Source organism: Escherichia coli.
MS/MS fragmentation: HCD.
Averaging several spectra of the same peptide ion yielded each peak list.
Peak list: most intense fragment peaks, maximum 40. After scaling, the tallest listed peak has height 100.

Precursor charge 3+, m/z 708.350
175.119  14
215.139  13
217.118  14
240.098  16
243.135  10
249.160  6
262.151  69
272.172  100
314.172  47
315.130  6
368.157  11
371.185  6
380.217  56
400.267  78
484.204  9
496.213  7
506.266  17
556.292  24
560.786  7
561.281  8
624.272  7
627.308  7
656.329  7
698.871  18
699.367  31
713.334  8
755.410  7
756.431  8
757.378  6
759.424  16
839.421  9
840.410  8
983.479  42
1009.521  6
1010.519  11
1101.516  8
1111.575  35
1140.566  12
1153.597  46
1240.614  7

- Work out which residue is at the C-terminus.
  That is lysine (K).

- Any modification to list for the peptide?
  Yes. To report: methylation on Q13.

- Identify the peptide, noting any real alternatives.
  LEQQQANAEPEEQ(+14.02)VDPRK
Estimated probability: 99%
Runners-up: none found

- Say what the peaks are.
  215.14,a2
243.14,b2
315.13,internal NAE
371.19,b3
400.27,y3
556.29,y9++
627.31,b5
656.33,y11++
713.33,y12++
756.43,y6
1111.58,y9
1240.61,y10

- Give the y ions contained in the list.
  y3, y6, y9, y10, y11 and y12.